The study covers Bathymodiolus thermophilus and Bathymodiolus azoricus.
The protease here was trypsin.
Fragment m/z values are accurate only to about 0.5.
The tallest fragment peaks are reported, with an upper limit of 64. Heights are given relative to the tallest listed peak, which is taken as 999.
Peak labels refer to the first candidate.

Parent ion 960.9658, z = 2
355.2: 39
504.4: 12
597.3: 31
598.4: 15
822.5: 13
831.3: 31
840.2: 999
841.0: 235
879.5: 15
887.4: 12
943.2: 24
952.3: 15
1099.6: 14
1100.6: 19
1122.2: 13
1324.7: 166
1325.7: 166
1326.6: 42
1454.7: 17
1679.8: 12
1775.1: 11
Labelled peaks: 504.4 [y4]; 1099.6 [y9]; 1324.7 [y12 +PGA]; 840.2 [y15 2+ +PQE]; 597.3 [b5]; 822.5 [b8 +PGA]; 598.4 [b5 M+1]; 1325.7 [y12 M+1]
Candidate: IEPQEPGAGYEFVDEIK
Reliability: 90%
Mods: none; Elemental formula: C87H129N19O30; Monoisotopic mass: 1919.9153 Da; Error: +0.9 ppm; Cleavages seen: 4 of 16; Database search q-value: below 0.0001; Neutral mass: 1919.917 Da